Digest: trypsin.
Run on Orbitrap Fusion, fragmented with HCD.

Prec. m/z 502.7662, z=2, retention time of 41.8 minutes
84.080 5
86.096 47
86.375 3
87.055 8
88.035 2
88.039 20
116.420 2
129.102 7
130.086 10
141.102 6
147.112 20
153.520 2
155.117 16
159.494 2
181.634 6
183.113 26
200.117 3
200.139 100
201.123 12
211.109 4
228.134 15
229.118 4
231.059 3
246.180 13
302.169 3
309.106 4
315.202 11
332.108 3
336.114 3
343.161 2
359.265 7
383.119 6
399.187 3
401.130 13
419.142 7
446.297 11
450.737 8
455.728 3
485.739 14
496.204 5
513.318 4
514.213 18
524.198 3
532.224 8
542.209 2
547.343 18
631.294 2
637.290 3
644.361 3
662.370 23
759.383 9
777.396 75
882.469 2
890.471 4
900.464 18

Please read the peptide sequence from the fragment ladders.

With m/z 502.7662 and charge 2+, the precursor has a neutral mass of 1003.518 Da.

In the y series, reading runs from the C-terminus and begins at water plus a proton (19.018):
y1 147.112: +128.094 = K
y2 246.180: +99.068 = V
y3 359.265: +113.085 = L/I
y4 446.297: +87.032 = S
y5 547.343: +101.046 = T
y6 662.370: +115.027 = D
y7 777.396: +115.026 = D
Delta mass, final y ion to intact peptide (MH+): 227.13 = a gap that may be A + R, or L/I + N, or Q + V (this step gives no order)

b ladder (N-terminus first), start = proton (1.007):
b2 228.134: +227.127 = a gap that may be A + R, or L/I + N, or Q + V (this step gives no order)
b3 343.161: +115.027 = D

So far the sequence reads {227.127}DDTSLVK, with masses in place of the unread parts. L is written for L/I.

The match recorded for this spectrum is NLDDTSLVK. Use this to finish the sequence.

227.127: NL, 227.127 by calculation
Whole peptide: calculated 1003.519 Da, measured 1003.518.

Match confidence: high, 99%
Explained peaks: imm(K-NH3) = 84.080, imm(L/I) = 86.096, a1 = 87.055, imm(D) = 88.039, y1-H2O = 129.102, y1-NH3 = 130.086, y1 = 147.112, int. SL-H2O = 183.113, a2 = 200.139, int. SL = 201.123, b2-NH3 = 211.109, b2 = 228.134, int. LD = 229.118, int. DD = 231.059, y2 = 246.180, int. TSL = 302.169, int. DDT = 332.108, b3 = 343.161, y3 = 359.265, int. DDTS = 419.142, y4 = 446.297, b5-NH3 = 542.209, y5 = 547.343, y6-H2O = 644.361, y6 = 662.370, y7-H2O = 759.383, y7 = 777.396